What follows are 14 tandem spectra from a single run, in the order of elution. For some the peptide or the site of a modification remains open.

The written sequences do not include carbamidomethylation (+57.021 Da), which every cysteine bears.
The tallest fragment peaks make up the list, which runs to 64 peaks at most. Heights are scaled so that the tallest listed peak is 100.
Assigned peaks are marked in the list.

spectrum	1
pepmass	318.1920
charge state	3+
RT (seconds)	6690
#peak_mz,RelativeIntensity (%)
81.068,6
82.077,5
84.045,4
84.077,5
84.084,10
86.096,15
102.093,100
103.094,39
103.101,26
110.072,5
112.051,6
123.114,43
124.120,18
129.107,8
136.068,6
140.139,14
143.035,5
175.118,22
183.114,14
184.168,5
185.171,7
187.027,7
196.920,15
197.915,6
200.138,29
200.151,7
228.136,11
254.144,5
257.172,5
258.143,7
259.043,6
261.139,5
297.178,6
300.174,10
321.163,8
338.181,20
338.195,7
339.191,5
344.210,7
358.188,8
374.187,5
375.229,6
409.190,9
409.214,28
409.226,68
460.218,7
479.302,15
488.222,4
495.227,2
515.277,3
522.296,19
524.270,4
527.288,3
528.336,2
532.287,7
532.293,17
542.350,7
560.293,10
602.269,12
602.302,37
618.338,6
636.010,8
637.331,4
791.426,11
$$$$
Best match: unknown

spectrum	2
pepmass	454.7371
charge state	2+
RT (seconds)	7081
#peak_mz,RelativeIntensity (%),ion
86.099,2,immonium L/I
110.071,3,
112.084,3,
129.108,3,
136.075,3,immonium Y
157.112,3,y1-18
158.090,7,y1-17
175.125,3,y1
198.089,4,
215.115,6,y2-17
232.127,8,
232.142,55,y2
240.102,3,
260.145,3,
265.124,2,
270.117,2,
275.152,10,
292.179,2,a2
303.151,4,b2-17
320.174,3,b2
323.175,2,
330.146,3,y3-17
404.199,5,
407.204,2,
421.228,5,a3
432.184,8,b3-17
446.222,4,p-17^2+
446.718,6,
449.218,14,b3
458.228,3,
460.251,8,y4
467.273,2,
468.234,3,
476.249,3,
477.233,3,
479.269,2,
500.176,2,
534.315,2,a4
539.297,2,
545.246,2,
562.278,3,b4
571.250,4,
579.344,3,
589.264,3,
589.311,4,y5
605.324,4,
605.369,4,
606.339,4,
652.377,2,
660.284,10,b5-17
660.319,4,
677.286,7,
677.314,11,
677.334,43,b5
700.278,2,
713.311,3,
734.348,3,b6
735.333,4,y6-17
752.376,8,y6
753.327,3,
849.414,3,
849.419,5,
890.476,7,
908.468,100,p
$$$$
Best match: RYEIDGR
Assignment confidence: confident
Modifications: none
Elemental formula: C38H61N13O13
Calculated mass: 907.4512 Da
Share of listed intensity explained: 67%

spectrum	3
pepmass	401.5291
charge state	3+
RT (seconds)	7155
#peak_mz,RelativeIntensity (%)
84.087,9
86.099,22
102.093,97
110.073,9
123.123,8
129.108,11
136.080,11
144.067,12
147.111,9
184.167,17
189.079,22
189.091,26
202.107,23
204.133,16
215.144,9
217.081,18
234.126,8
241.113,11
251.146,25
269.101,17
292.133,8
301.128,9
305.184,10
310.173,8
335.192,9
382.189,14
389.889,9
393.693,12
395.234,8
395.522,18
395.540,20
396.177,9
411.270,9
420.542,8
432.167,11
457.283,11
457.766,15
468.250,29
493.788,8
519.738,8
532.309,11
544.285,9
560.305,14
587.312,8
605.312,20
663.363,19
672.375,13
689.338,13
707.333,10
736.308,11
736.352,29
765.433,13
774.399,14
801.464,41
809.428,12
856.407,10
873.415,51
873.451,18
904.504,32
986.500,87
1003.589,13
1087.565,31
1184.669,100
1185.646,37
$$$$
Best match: not identified

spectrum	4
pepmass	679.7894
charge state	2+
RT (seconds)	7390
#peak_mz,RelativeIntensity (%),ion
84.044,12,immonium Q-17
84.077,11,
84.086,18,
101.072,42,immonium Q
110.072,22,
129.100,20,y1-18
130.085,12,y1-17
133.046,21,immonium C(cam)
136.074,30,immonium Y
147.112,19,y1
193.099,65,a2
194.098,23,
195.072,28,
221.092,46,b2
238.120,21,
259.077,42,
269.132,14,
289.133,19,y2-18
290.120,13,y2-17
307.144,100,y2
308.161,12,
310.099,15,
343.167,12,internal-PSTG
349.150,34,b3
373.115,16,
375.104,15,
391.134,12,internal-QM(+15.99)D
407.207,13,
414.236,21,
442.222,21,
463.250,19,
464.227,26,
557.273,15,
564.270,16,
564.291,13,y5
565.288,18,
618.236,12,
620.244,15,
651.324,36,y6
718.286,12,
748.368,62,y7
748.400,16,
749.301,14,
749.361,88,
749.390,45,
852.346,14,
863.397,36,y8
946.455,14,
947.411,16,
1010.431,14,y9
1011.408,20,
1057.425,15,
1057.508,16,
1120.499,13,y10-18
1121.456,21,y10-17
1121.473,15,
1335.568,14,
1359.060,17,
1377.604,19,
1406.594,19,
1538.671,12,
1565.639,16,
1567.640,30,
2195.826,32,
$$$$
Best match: GYQM(+15.99)DPSTGVCK
Assignment confidence: confident
Modifications: oxidation on M4
Elemental formula: C55H87N15O21S2
Calculated mass: 1357.5642 Da
Share of listed intensity explained: 43%

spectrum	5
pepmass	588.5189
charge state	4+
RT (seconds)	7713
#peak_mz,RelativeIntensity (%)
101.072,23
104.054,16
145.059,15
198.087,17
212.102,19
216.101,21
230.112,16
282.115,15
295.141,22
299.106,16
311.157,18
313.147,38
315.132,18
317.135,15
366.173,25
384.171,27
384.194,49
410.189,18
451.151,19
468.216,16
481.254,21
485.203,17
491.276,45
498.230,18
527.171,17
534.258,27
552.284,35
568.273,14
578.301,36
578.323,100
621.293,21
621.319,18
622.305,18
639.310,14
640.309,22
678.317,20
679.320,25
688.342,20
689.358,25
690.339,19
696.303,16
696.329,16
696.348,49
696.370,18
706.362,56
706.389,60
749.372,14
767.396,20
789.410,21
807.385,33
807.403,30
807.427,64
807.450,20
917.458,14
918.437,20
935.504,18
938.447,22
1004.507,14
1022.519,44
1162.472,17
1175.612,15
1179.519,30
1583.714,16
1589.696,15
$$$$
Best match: no reliable match

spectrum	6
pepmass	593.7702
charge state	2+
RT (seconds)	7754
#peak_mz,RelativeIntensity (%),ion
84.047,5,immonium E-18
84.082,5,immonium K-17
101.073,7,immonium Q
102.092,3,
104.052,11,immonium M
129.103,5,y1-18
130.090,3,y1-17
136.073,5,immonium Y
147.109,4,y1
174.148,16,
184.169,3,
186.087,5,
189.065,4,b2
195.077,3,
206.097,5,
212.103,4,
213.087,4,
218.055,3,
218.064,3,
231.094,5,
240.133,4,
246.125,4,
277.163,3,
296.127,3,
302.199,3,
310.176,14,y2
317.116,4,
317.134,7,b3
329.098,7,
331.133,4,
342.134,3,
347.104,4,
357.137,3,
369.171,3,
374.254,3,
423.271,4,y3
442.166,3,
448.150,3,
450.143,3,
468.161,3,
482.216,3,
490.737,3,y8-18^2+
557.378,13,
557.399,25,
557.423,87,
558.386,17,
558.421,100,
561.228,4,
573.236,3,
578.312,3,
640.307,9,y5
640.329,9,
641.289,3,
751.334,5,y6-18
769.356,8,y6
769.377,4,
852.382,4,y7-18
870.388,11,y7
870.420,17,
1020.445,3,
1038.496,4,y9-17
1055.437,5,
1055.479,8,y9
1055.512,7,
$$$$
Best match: MGQTEGCLYK
Assignment confidence: confident
Modifications: only the fixed ones
Elemental formula: C49H79N13O17S2
Calculated mass: 1185.5158 Da
Share of listed intensity explained: 23%

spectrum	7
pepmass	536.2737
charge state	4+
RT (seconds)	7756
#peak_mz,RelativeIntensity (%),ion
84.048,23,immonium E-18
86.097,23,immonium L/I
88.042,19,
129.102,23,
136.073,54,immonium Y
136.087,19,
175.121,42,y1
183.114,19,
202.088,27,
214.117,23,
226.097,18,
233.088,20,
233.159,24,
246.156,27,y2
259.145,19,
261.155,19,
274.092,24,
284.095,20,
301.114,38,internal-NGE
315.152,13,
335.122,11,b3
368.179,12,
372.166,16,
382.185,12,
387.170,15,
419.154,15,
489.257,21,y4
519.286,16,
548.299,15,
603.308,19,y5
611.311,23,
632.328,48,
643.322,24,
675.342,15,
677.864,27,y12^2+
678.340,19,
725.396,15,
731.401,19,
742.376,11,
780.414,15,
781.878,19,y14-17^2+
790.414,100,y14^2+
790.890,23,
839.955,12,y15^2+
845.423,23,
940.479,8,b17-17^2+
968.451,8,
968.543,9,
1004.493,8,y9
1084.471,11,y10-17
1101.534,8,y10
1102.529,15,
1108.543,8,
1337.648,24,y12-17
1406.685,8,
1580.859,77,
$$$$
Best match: YNGEVPKPRPGACINNEAR
Assignment confidence: fairly confident
Modifications: only the fixed ones
Elemental formula: C90H144N30O29S
Calculated mass: 2141.0436 Da
Share of listed intensity explained: 39%

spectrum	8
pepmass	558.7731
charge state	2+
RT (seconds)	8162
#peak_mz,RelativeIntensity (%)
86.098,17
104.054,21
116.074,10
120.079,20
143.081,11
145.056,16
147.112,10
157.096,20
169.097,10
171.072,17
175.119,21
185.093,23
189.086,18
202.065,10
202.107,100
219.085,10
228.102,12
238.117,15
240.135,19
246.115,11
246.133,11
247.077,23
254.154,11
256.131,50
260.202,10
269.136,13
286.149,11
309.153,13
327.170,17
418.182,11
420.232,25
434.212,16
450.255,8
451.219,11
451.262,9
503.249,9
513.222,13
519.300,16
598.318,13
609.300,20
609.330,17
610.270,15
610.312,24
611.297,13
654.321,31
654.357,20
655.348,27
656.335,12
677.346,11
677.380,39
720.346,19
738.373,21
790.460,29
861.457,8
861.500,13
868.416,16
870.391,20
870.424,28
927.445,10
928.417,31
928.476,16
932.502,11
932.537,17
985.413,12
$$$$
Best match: unidentified

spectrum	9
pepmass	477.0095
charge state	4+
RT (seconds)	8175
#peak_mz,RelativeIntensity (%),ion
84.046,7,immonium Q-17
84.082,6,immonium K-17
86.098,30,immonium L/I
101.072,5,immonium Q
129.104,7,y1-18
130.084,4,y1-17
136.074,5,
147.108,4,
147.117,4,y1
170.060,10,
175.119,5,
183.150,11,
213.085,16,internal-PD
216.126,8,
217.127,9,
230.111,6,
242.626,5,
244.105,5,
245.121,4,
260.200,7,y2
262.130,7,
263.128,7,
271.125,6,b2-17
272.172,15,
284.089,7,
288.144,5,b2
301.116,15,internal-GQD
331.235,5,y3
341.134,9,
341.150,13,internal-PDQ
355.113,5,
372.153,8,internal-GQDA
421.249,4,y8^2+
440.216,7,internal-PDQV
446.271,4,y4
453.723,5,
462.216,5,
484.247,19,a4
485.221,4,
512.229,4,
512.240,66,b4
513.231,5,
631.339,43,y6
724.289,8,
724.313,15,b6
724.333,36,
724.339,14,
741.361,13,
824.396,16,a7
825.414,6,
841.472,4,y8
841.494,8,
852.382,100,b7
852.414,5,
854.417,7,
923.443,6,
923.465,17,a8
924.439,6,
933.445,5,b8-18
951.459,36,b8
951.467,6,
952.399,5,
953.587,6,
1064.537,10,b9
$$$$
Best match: MRSHPDQVLPIGQDALK
Assignment confidence: confident
Modifications: none
Elemental formula: C82H137N25O25S
Calculated mass: 1903.9938 Da
Share of listed intensity explained: 64%

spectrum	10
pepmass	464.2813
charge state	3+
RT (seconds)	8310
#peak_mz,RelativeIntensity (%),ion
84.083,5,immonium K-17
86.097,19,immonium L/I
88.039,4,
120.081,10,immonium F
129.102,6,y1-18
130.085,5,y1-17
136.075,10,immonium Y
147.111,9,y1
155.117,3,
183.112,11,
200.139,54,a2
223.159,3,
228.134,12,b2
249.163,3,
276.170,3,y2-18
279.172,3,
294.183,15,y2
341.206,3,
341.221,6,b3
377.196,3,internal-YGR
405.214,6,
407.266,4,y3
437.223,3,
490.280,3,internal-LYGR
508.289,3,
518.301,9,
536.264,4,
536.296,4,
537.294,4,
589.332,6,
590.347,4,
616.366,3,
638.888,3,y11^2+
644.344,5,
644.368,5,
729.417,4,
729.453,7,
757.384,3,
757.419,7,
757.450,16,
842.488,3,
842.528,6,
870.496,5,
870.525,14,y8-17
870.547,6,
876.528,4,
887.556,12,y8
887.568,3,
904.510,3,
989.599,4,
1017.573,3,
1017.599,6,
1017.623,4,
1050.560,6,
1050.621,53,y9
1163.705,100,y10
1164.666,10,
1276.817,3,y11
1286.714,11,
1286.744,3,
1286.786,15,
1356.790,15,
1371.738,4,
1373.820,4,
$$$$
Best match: NLLYGRPAVLFK
Assignment confidence: fairly confident
Modifications: none
Elemental formula: C67H107N17O15
Calculated mass: 1389.8133 Da
Share of listed intensity explained: 59%
Probable second peptide in the scan: HIADVYTALTER (3+), giving y3 405.214; b4 437.223; y4 518.301; y5 589.332

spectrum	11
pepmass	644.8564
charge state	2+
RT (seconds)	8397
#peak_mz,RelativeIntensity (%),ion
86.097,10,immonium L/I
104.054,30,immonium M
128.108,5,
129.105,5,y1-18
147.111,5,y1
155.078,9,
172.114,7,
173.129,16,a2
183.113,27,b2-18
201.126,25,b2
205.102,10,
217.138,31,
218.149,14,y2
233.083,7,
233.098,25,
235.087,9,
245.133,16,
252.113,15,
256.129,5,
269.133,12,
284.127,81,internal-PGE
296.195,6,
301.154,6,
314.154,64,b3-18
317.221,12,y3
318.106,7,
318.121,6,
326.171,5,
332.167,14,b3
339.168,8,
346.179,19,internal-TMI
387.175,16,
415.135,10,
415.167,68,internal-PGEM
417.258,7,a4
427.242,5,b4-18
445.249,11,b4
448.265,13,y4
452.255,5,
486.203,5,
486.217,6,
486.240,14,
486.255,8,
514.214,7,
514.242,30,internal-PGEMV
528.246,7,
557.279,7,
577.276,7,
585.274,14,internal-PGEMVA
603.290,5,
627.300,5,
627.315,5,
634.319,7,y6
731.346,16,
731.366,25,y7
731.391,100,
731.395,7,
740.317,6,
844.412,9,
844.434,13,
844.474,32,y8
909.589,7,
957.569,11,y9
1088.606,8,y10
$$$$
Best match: VTMILPGEMVAK
Assignment confidence: confident
Modifications: none
Elemental formula: C57H101N13O16S2
Calculated mass: 1287.6931 Da
Share of listed intensity explained: 55%

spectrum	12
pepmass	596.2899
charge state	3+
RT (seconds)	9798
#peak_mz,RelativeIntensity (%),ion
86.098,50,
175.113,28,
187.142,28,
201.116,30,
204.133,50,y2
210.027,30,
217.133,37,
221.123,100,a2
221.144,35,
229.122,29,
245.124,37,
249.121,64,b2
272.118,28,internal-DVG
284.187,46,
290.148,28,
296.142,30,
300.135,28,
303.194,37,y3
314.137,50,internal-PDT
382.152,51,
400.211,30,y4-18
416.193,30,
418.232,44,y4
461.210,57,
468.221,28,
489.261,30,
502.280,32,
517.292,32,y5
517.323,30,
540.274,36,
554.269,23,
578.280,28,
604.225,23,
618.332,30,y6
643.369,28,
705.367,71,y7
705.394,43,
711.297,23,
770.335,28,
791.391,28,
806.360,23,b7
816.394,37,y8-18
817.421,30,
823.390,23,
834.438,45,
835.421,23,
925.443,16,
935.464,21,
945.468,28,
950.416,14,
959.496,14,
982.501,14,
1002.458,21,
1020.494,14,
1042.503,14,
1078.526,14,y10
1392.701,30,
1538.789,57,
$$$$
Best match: TFFPDTPFESTVDVGK
Assignment confidence: confident
Modifications: none
Elemental formula: C83H119N17O27
Calculated mass: 1785.8461 Da
Share of listed intensity explained: 32%

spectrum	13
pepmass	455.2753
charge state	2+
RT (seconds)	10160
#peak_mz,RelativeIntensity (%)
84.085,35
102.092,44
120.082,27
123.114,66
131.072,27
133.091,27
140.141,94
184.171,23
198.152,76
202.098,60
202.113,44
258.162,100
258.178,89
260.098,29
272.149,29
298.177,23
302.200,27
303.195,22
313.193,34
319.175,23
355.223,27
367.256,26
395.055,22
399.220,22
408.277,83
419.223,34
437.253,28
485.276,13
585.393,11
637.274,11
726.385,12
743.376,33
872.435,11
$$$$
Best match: no confident match

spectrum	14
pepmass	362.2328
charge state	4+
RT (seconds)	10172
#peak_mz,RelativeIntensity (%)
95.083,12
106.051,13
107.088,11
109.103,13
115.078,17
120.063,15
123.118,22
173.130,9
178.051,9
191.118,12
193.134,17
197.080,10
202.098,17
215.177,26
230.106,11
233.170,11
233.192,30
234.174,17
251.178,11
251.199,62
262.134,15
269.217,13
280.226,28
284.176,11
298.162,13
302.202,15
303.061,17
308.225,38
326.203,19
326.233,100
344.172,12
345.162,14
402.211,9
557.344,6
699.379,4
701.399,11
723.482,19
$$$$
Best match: unassigned

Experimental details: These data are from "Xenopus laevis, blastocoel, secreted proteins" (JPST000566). Biological source: Xenopus laevis. Proteins were proteolysed with trypsin.